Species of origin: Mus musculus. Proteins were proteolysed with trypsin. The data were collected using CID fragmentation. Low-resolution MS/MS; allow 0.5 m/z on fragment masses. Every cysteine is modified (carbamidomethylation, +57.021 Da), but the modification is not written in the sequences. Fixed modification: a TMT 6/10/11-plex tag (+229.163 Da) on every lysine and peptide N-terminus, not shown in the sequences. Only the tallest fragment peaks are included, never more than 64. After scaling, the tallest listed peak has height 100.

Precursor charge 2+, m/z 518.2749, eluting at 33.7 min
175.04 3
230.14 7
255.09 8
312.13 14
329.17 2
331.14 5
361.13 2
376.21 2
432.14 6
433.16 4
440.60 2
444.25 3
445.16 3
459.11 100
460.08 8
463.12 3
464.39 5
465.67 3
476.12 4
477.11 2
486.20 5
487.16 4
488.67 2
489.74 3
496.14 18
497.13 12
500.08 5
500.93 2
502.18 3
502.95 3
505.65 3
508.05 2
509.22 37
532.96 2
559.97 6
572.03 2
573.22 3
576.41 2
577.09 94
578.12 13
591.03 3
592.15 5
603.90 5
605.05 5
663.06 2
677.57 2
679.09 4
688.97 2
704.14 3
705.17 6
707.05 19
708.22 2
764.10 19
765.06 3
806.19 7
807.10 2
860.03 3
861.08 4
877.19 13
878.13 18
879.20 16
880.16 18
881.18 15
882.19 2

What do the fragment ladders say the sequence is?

Neutral precursor mass: 1034.535 Da, from m/z 518.2749 at charge 2+.

Reading the y ions from the C-terminus, with water plus a proton (19.018) as the start:
y1 175.04: +156.02 = R
y 476.12: +301.08 = possibly D + W (order not shown)
y 577.09: +100.97 = T
From the last y ion to the whole peptide (MH+): 458.45 = possibly D + N, or Q + T, after taking off the terminal +229.16 (order not shown)

b ions in order from the N-terminus, measured from a proton (1.007):
b 459.11: +458.10 = possibly D + N, or Q + T, after taking off the terminal +229.16 (order not shown)
b 707.05: +247.94 = possibly F + T, or M(+15.99) + T (order not shown)
b 764.10: +57.05 = G
b 861.08: +96.98 = P
Final b -> MH+ less water: 156.45 = R

Across the two ladders, b 707.05 to the complement of y 476.12: 146.62 = F

Partial sequence: {458.10}TFGPR.

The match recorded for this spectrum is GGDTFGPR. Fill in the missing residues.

(+229.16)-GGD weighs 458.233, for the gap of 458.10.
Whole peptide: calculated 1034.535 Da, measured 1034.535.

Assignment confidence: 95%
Fragment annotation:
459.11 → b(3)
577.09 → y(5)
509.22 → precursor-H2O++
707.05 → b(5)
764.10 → b(6)
578.12 → y(5) isotope
460.08 → b(3) isotope
476.12 → y(4)
861.08 → b(7)
175.04 → y(1)
765.06 → b(6) isotope
708.22 → b(5) isotope